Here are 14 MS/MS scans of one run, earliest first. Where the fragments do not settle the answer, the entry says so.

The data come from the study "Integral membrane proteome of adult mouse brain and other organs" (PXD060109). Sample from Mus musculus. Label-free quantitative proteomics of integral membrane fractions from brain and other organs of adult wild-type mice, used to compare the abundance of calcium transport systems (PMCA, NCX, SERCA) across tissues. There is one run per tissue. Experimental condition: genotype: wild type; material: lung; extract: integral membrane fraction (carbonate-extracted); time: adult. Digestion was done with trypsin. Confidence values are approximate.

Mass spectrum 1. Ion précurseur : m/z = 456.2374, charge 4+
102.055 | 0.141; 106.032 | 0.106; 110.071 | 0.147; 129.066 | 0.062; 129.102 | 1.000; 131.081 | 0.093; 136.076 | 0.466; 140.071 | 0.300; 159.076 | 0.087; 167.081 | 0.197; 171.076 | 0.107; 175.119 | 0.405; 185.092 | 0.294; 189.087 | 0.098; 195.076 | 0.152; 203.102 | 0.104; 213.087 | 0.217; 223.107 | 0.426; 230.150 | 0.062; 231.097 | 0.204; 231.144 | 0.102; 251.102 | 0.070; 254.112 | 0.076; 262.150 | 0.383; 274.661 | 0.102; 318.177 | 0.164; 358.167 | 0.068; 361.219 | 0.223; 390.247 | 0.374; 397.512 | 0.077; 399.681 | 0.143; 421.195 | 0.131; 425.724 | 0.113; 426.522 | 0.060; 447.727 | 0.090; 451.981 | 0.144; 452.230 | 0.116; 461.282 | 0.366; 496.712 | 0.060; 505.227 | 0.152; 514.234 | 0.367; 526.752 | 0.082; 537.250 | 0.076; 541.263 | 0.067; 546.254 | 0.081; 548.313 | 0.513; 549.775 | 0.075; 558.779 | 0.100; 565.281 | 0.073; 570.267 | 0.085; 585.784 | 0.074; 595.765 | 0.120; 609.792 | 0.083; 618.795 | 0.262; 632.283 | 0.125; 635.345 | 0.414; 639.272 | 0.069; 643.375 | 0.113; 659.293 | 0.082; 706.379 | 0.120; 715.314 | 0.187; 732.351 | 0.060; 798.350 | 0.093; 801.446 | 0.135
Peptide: KTEVKPSSN[+0.9840]GSASSASKR (high)
Ions assigned: {"175.119": "y1", "390.247": "y3", "461.282": "y4", "231.144": "y4 2+", "548.313": "y5", "274.661": "y5 2+", "635.345": "y6", "318.177": "y6 2+", "706.379": "y7", "425.724": "y9 2+", "526.752": "y11 2+", "570.267": "y12 2+", "618.795": "y13 2+", "565.281": "y17 3+", "230.150": "b2", "558.779": "b11 2+", "609.792": "y13-H2O 2+", "549.775": "b11-H2O 2+", "585.784": "b12-NH3 2+", "451.981": "p-NH3 4+", "102.055": "immonium E", "452.230": "p-NH3 4+ iso1"}

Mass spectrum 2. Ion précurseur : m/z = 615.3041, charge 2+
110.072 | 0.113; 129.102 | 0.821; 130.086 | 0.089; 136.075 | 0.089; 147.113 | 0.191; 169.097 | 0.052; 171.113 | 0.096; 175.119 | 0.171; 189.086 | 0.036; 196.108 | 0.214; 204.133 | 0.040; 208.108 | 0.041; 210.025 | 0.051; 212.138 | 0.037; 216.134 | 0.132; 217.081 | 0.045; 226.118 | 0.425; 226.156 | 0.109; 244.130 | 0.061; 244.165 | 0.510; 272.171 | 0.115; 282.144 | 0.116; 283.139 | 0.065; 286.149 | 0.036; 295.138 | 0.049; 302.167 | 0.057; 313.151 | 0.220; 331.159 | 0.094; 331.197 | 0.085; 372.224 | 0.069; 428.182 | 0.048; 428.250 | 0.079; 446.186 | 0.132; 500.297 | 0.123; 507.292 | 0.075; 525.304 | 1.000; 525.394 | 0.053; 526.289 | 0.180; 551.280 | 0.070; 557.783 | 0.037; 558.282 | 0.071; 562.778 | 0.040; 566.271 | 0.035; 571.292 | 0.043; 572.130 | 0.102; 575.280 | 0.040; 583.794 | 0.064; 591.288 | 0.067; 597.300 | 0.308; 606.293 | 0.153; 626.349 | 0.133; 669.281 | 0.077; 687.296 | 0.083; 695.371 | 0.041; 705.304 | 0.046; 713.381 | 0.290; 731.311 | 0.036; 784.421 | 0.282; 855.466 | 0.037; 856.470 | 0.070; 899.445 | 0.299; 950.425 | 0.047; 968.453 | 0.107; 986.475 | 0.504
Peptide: [+27.9949]-SKSDASTPPSPK (high)
Ions assigned: {"147.113": "y1", "244.165": "y2", "331.197": "y3", "428.250": "y4", "525.304": "y5", "626.349": "y6", "713.381": "y7", "784.421": "y8", "899.445": "y9", "986.475": "y10", "244.130": "b2", "331.159": "b3", "446.186": "b4", "705.304": "b7", "129.102": "y1-H2O", "130.086": "y1-NH3", "226.156": "y2-H2O", "507.292": "y5-H2O", "695.371": "y7-H2O", "226.118": "b2-H2O", "313.151": "b3-H2O", "687.296": "b7-H2O", "216.134": "a2", "606.293": "p-H2O 2+", "189.086": "internal-ST", "282.144": "internal-PPS"}

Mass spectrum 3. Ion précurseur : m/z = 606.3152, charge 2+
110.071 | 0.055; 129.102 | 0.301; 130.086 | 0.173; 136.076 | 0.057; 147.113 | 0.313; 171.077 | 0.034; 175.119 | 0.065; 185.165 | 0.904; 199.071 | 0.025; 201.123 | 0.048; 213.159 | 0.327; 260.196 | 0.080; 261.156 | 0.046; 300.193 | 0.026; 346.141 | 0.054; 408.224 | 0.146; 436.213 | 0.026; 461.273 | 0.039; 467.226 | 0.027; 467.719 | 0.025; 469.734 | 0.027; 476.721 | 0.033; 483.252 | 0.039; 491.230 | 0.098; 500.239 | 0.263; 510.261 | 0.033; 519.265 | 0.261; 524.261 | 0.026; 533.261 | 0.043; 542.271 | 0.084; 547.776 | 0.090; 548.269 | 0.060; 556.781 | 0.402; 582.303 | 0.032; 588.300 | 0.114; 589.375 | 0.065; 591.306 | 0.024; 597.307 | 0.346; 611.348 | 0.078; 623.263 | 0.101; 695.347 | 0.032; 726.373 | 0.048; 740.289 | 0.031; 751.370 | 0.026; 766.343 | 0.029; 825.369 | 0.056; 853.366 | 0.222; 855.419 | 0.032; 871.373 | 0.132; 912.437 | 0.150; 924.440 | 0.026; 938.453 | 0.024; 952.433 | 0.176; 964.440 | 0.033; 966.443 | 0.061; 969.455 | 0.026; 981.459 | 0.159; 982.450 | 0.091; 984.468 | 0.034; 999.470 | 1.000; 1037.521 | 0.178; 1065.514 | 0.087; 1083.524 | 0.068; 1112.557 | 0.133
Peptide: VLSGEDKSNIK with a sodium ion in place of a proton (+21.982 Da) (unlocalised) (high)
Ions assigned: {"147.113": "y1", "260.196": "y2", "461.273": "y4", "726.373": "y6", "855.419": "y7", "912.437": "y8", "999.470": "y9", "500.239": "y9 2+", "1112.557": "y10", "556.781": "y10 2+", "213.159": "b2", "300.193": "b3", "623.263": "b6", "952.433": "b9", "476.721": "b9 2+", "1065.514": "b10", "533.261": "b10 2+", "129.102": "y1-H2O", "130.086": "y1-NH3", "981.459": "y9-H2O", "982.450": "y9-NH3", "491.230": "y9-H2O 2+", "547.776": "y10-H2O 2+", "548.269": "y10-NH3 2+", "467.719": "b9-H2O 2+", "524.261": "b10-H2O 2+", "185.165": "a2", "924.440": "a9", "1037.521": "a10", "597.307": "p-H2O 2+", "201.123": "internal-LS"}

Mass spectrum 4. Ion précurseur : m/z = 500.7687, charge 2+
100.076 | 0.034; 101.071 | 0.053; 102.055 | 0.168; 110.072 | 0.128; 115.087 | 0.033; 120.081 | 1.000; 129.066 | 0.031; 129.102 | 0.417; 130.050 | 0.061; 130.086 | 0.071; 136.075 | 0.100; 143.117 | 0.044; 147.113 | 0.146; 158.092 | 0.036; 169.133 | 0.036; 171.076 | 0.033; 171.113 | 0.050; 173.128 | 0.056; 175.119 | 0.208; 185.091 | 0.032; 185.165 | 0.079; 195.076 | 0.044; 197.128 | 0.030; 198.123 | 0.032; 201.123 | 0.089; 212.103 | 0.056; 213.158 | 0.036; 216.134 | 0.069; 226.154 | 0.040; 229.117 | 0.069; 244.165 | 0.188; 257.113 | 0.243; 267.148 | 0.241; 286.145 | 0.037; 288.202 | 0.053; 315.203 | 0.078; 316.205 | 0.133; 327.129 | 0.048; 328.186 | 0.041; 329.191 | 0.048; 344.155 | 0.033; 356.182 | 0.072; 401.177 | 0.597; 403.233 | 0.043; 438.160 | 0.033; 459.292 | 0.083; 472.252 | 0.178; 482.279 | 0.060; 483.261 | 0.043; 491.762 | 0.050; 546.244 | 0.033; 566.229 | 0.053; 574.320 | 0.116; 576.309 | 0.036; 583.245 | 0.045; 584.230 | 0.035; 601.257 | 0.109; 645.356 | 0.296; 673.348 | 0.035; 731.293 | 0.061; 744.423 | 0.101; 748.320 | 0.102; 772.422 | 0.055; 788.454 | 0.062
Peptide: [+27.9949]-VEVADSKPK (high)
Ions assigned: {"147.113": "y1", "244.165": "y2", "459.292": "y4", "574.320": "y5", "645.356": "y6", "744.423": "y7", "257.113": "b2", "356.182": "b3", "129.102": "y1-H2O", "130.086": "y1-NH3", "226.154": "y2-H2O", "100.076": "a1", "229.117": "a2", "328.186": "a3", "491.762": "p-H2O 2+", "102.055": "immonium E"}

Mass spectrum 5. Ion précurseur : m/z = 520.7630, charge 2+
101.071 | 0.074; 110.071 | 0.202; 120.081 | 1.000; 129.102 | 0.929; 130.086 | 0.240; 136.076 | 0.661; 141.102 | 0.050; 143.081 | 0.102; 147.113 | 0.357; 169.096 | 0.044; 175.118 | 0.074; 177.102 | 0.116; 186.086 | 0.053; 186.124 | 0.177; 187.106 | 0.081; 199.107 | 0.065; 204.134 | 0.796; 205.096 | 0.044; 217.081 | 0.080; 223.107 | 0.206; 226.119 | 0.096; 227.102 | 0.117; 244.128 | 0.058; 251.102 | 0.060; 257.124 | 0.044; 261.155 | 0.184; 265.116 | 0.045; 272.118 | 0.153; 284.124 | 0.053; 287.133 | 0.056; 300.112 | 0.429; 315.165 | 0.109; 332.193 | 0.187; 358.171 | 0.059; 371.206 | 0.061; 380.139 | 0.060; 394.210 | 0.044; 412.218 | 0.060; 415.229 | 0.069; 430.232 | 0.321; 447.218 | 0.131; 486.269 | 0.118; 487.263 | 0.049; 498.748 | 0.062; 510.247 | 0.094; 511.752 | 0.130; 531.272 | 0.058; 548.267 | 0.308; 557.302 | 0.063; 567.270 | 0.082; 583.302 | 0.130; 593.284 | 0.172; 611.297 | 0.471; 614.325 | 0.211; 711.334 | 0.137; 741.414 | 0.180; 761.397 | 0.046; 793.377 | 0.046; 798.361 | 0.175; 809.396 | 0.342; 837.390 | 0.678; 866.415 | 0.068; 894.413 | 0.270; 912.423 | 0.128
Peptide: C[+39.9949]RPLTPEGK (moderate)
Ions assigned: {"147.113": "y1", "204.134": "y2", "430.232": "y4", "531.272": "y5", "741.414": "y7", "371.206": "y7 2+", "300.112": "b2", "510.247": "b4", "611.297": "b5", "837.390": "b7", "894.413": "b8", "129.102": "y1-H2O", "130.086": "y1-NH3", "186.124": "y2-H2O", "187.106": "y2-NH3", "315.165": "y3-H2O", "412.218": "y4-H2O", "380.139": "b3-NH3", "593.284": "b5-H2O", "272.118": "a2", "583.302": "a5", "809.396": "a7", "866.415": "a8", "511.752": "p-H2O 2+", "199.107": "internal-TP", "227.102": "internal-PE", "284.124": "internal-PEG"}

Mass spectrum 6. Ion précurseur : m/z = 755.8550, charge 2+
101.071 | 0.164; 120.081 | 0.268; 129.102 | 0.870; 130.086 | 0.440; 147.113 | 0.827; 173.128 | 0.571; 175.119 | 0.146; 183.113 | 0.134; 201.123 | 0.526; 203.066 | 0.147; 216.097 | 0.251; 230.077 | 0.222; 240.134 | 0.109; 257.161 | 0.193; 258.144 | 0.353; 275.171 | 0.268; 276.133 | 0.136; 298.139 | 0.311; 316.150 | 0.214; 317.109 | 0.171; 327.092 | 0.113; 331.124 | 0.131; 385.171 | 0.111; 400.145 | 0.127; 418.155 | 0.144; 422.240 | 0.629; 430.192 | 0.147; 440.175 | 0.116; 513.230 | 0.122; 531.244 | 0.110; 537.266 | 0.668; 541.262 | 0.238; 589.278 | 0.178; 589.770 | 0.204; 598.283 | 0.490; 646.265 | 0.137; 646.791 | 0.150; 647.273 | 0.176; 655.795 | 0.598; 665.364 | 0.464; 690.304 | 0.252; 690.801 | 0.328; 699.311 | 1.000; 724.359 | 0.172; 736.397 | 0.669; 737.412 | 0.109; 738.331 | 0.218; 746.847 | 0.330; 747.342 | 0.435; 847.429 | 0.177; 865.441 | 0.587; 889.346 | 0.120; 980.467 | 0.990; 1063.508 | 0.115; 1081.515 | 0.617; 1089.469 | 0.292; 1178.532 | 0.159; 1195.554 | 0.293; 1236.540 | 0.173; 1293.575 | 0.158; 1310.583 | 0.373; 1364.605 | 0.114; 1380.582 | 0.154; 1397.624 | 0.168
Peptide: LSDNTDEAKDFQK (very high)
Ions assigned: {"147.113": "y1", "275.171": "y2", "422.240": "y3", "537.266": "y4", "665.364": "y5", "736.397": "y6", "865.441": "y7", "980.467": "y8", "1081.515": "y9", "541.262": "y9 2+", "1195.554": "y10", "598.283": "y10 2+", "1310.583": "y11", "655.795": "y11 2+", "1397.624": "y12", "699.311": "y12 2+", "201.123": "b2", "316.150": "b3", "430.192": "b4", "531.244": "b5", "646.265": "b6", "1089.469": "b10", "1236.540": "b11", "1364.605": "b12", "129.102": "y1-H2O", "130.086": "y1-NH3", "257.161": "y2-H2O", "258.144": "y2-NH3", "847.429": "y7-H2O", "1063.508": "y9-H2O", "1178.532": "y10-NH3", "589.278": "y10-H2O 2+", "589.770": "y10-NH3 2+", "646.791": "y11-H2O 2+", "1380.582": "y12-NH3", "690.304": "y12-H2O 2+", "690.801": "y12-NH3 2+", "183.113": "b2-H2O", "298.139": "b3-H2O", "513.230": "b5-H2O", "173.128": "a2", "746.847": "p-H2O 2+", "747.342": "p-NH3 2+", "203.066": "internal-SD", "216.097": "internal-NT", "230.077": "internal-DN", "276.133": "internal-FQ", "317.109": "internal-SDN", "331.124": "internal-DNT", "418.155": "internal-SDNT", "101.071": "immonium Q", "120.081": "immonium F"}

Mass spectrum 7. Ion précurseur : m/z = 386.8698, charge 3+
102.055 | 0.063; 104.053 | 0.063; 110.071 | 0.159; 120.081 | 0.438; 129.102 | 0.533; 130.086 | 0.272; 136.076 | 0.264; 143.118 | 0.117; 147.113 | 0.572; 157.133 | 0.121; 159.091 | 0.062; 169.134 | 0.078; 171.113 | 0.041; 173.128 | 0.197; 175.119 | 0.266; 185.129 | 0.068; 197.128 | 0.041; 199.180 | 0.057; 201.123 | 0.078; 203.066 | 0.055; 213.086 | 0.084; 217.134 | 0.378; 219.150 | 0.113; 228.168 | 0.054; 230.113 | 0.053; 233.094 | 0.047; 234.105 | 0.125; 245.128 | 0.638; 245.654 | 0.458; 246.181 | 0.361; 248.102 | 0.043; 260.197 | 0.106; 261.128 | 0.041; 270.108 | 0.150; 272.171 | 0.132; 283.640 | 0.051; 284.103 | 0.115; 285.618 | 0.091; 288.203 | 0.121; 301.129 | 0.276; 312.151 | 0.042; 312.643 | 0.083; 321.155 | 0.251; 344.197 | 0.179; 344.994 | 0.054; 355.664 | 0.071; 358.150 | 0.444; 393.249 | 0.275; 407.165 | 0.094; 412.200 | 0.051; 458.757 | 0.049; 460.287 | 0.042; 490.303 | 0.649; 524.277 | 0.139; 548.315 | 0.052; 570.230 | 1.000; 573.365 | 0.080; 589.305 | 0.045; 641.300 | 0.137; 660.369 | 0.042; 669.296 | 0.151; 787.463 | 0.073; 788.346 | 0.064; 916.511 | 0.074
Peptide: YHPD[+57.0215]VPFVK (very low); else [+57.0215]-YHPDVPFVK (very low); else YH[+57.0215]PDVPFVK (very low)
Positional isomers that this scan does not fully resolve.
Ions assigned, assuming the first: {"147.113": "y1", "246.181": "y2", "393.249": "y3", "197.128": "y3 2+", "490.303": "y4", "245.654": "y4 2+", "301.129": "b2", "570.230": "b4", "285.618": "b4 2+", "669.296": "b5", "129.102": "y1-H2O", "130.086": "y1-NH3", "228.168": "y2-H2O", "641.300": "a5", "217.134": "internal-PF-CO", "245.128": "internal-PF", "270.108": "internal-PD[+57.0215]", "344.197": "internal-VPF", "407.165": "internal-HPD[+57.0215]", "110.071": "immonium H", "120.081": "immonium F", "136.076": "immonium Y"}

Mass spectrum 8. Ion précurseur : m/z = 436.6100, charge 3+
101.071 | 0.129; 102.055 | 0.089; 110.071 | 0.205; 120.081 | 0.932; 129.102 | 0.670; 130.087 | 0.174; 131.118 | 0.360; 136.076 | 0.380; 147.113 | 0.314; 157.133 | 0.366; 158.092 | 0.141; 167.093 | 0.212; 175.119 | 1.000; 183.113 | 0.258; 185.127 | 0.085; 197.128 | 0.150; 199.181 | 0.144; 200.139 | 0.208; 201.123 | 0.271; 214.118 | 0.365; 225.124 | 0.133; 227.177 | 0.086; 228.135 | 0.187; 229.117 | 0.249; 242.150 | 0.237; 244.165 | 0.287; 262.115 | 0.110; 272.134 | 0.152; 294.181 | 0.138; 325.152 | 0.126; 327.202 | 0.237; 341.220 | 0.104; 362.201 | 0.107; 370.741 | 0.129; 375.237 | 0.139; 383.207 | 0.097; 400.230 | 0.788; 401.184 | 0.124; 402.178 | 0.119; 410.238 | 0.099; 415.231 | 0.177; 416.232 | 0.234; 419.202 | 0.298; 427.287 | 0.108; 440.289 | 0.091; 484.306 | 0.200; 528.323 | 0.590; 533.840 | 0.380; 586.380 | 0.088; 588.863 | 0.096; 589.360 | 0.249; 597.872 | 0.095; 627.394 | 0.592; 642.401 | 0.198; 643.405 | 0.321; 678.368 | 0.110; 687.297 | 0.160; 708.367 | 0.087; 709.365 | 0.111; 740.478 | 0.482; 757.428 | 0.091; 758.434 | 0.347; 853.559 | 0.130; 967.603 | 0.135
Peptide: unknown

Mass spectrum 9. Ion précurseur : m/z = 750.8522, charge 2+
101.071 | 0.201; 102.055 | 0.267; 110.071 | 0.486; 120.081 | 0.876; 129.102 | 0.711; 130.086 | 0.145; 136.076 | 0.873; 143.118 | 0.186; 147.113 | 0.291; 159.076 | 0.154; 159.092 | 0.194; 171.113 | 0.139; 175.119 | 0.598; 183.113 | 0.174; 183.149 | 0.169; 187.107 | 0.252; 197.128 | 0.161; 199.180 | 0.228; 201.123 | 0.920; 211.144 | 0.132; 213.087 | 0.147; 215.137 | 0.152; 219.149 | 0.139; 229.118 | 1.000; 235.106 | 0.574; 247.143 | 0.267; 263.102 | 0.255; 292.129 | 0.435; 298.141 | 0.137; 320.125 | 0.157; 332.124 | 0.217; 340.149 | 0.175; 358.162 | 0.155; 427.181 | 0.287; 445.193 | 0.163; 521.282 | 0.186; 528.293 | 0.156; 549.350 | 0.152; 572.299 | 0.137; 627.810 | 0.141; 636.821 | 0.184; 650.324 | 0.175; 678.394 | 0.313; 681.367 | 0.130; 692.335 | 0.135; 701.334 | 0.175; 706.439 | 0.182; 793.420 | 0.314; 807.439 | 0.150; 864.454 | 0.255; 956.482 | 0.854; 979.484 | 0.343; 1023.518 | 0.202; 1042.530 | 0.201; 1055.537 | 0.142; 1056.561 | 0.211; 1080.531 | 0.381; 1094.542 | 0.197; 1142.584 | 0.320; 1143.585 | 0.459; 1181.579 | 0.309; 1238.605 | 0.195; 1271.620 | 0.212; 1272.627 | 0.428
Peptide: no peptide assigned

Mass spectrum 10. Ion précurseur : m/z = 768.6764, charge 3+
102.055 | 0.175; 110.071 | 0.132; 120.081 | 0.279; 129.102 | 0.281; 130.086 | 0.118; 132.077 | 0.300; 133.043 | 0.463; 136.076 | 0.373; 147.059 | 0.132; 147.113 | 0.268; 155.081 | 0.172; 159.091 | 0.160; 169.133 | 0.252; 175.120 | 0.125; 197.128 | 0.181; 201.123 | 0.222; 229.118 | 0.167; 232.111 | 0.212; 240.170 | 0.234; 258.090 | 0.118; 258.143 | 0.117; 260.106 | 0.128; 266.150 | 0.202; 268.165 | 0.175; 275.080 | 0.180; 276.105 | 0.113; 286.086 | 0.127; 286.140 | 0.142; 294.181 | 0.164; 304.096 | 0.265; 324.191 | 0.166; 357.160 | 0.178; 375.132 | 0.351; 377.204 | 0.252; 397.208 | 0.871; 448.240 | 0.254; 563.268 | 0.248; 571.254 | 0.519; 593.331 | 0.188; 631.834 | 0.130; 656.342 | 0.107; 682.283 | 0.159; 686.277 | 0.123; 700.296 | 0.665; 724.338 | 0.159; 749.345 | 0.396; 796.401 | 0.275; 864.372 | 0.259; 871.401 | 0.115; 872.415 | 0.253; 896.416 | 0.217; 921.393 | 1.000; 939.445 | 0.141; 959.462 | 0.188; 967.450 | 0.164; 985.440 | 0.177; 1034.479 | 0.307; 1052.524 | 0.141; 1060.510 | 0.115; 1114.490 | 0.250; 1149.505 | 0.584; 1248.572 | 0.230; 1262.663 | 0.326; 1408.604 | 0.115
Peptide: no reliable match

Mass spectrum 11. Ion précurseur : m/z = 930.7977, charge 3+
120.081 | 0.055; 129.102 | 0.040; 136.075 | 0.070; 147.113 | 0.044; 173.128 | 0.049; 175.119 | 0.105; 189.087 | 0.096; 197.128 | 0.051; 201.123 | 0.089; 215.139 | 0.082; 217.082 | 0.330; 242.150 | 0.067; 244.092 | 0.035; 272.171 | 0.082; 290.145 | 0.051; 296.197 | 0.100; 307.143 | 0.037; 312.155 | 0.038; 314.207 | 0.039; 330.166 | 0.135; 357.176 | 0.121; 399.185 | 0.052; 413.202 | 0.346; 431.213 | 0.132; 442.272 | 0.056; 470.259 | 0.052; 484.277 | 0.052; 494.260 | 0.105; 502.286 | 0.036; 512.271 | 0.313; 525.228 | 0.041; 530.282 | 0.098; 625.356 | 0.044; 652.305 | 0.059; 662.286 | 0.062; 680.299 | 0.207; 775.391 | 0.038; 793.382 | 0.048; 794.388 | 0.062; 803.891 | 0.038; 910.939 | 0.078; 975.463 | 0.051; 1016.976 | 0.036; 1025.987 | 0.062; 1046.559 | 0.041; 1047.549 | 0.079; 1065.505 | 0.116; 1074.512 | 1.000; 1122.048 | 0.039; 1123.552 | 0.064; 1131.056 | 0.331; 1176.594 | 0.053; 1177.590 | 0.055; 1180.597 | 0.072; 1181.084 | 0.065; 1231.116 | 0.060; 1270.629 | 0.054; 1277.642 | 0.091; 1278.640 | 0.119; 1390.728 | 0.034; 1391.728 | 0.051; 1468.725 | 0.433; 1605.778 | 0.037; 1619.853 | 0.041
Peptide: SELTVIPTQ[+0.9840]GGTHPTFSC[+57.0215]SFSLGLPR (very high)
Ions assigned: {"175.119": "y1", "272.171": "y2", "442.272": "y4", "1123.552": "y10", "1270.629": "y11", "1468.725": "y13", "1605.778": "y14", "910.939": "y17 2+", "975.463": "y18 2+", "1025.987": "y19 2+", "1074.512": "y20 2+", "1131.056": "y21 2+", "1180.597": "y22 2+", "1231.116": "y23 2+", "217.082": "b2", "330.166": "b3", "431.213": "b4", "530.282": "b5", "794.388": "y14-H2O 2+", "1016.976": "y19-H2O 2+", "1065.505": "y20-H2O 2+", "1122.048": "y21-H2O 2+", "1278.640": "y24-H2O 2+", "312.155": "b3-H2O", "413.202": "b4-H2O", "512.271": "b5-H2O", "625.356": "b6-H2O", "189.087": "a2", "502.286": "a5", "173.128": "internal-TV-CO", "197.128": "internal-LT-H2O", "201.123": "internal-TV", "215.139": "internal-LT", "244.092": "internal-Q[+0.9840]GG", "296.197": "internal-LTV-H2O", "314.207": "internal-LTV", "120.081": "immonium F"}

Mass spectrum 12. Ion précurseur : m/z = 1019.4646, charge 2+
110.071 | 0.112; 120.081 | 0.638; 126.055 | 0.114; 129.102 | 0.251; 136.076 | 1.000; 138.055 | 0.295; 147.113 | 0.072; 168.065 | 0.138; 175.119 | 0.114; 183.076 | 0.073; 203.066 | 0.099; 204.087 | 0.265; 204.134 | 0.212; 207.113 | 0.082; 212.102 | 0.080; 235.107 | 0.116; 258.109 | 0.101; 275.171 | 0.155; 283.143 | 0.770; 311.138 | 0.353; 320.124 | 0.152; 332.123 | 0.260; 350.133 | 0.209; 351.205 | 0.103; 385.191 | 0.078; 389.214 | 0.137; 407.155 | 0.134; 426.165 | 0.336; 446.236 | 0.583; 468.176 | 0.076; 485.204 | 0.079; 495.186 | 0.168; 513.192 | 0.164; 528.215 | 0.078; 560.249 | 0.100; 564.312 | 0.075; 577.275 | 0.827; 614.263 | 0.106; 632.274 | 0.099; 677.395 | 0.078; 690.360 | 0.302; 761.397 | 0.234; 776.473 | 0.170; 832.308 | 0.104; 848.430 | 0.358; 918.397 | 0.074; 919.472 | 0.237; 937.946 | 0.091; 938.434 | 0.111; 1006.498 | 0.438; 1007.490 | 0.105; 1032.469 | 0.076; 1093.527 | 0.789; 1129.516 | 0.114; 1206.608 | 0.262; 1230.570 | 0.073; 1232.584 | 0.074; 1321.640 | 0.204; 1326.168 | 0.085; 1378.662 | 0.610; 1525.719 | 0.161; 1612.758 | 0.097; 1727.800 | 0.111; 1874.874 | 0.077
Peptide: no confident match

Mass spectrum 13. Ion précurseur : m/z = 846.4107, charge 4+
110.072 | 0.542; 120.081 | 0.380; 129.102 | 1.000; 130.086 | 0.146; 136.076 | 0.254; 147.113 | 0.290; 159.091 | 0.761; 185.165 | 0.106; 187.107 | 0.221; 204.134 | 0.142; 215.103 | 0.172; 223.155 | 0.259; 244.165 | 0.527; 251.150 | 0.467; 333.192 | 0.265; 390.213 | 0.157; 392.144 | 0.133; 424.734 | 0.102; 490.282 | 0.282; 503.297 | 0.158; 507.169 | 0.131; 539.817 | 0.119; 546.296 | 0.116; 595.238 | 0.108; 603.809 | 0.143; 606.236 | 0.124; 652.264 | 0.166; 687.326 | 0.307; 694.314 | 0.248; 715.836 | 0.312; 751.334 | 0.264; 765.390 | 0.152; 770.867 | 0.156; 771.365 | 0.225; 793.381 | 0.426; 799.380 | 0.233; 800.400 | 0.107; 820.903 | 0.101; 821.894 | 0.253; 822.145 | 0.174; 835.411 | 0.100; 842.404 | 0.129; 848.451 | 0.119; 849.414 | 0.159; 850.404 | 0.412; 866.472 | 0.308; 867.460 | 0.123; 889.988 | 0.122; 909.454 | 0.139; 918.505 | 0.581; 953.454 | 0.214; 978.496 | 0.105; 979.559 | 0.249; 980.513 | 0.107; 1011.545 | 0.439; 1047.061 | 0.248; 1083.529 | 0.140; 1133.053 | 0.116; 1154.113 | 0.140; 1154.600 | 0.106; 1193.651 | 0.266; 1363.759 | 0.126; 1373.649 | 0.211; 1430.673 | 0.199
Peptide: HLND[+57.0215]DVVKIDFEDVIAEPEGTHSFDGIWK (very low); else HLNDD[+57.0215]VVKIDFEDVIAEPEGTHSFDGIWK (very low); else HLNDDVVK[+57.0215]IDFEDVIAEPEGTHSFDGIWK (very low)
Positional isomers that this scan does not fully resolve.
Ions assigned, assuming the first: {"147.113": "y1", "333.192": "y2", "503.297": "y4", "765.390": "y6", "1373.649": "y12", "687.326": "y12 2+", "251.150": "b2", "652.264": "b5", "751.334": "b6", "850.404": "b7", "978.496": "b8", "546.296": "b9 2+", "603.809": "b10 2+", "799.380": "b13 2+", "129.102": "y1-H2O", "130.086": "y1-NH3", "223.155": "a2", "392.144": "internal-DFE", "507.169": "internal-DFED", "110.072": "immonium H", "120.081": "immonium F", "159.091": "immonium W"}

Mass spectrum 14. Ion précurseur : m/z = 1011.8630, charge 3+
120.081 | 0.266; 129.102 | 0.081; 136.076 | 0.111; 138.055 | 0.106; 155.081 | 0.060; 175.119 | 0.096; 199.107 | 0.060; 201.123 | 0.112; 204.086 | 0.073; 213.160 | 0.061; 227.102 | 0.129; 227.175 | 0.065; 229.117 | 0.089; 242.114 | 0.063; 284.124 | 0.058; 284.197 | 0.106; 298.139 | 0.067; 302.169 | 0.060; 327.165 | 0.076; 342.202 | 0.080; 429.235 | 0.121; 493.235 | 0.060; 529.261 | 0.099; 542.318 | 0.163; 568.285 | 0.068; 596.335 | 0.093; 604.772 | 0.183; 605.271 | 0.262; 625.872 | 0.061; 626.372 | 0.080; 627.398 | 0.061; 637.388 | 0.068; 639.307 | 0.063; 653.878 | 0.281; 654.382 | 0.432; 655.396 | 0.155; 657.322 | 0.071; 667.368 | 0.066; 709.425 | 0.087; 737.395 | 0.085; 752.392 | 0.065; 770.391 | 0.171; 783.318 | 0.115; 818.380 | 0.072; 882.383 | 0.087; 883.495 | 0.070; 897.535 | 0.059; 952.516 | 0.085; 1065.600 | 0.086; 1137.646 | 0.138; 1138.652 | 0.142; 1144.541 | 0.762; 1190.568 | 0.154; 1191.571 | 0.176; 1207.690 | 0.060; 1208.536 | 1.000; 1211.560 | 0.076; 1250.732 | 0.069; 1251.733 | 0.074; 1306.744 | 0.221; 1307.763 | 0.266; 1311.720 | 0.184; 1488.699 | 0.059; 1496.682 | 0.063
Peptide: SSPGSLGAIISILDLLSTVPTQVNSEM[+15.9949]MR with an M+1 precursor (low); else SSPGSLGAIISILDLLSTVPTQVNSEMM[+15.9949]R with an M+1 precursor (low)
Positional isomers that this scan does not fully resolve.
Ions assigned, assuming the first: {"175.119": "y1", "227.102": "y3 2+", "783.318": "y6", "882.383": "y7", "1208.536": "y10", "604.772": "y10 2+", "529.261": "b6", "657.322": "b8", "770.391": "b9", "883.495": "b10", "1311.720": "b14", "605.271": "y5-CH4SO", "818.380": "y7-CH4SO", "1144.541": "y10-CH4SO", "639.307": "b8-H2O", "752.392": "b9-H2O", "952.516": "b11-H2O", "1065.600": "b12-H2O", "242.114": "internal-SPG", "302.169": "internal-LST", "327.165": "internal-PTQ", "342.202": "internal-ILD", "429.235": "internal-SILD"}